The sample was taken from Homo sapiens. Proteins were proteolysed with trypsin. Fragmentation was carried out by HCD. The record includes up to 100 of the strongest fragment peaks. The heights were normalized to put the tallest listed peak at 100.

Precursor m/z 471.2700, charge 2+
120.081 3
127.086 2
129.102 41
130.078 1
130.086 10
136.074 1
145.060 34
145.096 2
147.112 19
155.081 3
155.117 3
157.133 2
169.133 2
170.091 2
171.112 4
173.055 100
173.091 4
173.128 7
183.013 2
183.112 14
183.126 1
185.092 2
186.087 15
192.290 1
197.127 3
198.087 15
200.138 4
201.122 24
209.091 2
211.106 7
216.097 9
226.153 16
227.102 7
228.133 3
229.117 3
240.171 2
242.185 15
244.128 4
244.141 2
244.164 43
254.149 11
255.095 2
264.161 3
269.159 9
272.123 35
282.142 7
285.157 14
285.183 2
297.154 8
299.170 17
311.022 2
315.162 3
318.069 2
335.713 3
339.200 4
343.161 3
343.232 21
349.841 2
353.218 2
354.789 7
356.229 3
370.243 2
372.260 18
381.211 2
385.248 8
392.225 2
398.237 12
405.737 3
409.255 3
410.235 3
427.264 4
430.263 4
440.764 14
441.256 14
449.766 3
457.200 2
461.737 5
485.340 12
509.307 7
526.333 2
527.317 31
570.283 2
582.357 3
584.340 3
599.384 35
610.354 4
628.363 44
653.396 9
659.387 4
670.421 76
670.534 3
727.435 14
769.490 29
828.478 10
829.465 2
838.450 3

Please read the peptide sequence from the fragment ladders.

Precursor m/z = 471.2700, charge = 2+, neutral mass = 940.525 Da.

Reading from the C-terminal end, the y series starts at water plus a proton (19.018):
y1 147.112: +128.094 = K
y2 244.164: +97.052 = P
y3 372.260: +128.096 = K
y4 485.340: +113.080 = L/I
y5 599.384: +114.044 = N
y6 670.421: +71.037 = A
y7 769.490: +99.069 = V
Whole peptide (MH+) minus the last y ion: 172.04 = possibly D + G (order not shown)

b ladder, starting at 1.007 for a proton, read from the N-terminus:
b 173.055: +172.048 = possibly D + G (order not shown)
b 272.123: +99.068 = V
b 343.161: +71.038 = A
b 457.200: +114.039 = N
b 570.283: +113.083 = L/I
Subtract the last b ion from the whole peptide (MH+, less water): 353.24 = a gap of unknown composition

Combined: <172.048>VANLKPK. These steps give only the mass of each gap. L = Leu or Ile.

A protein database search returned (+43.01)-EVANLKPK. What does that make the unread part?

172.048 Da is (+43.01)-E, whose residues add up to 172.048.
Its calculated mass is 940.534 Da, and the precursor gives 940.525.

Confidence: 0.99
Peak labels:
129.102 → y1-H2O
130.086 → y1-NH3
145.060 → a1
147.112 → y1
171.112 → internal VA
173.055 → b1
186.087 → internal AN
200.138 → internal NL-CO
226.153 → y2-H2O
228.133 → internal NL
242.185 → internal LK
244.128 → a2
244.164 → y2
272.123 → b2
299.170 → internal ANL
315.162 → a3
335.713 → y6^2
343.161 → b3
356.229 → internal NLK
372.260 → y3
385.248 → y7^2
398.237 → internal VANL
427.264 → internal ANLK
457.200 → b4
485.340 → y4
570.283 → b5
582.357 → y5-NH3
599.384 → y5
653.396 → y6-NH3
670.421 → y6
769.490 → y7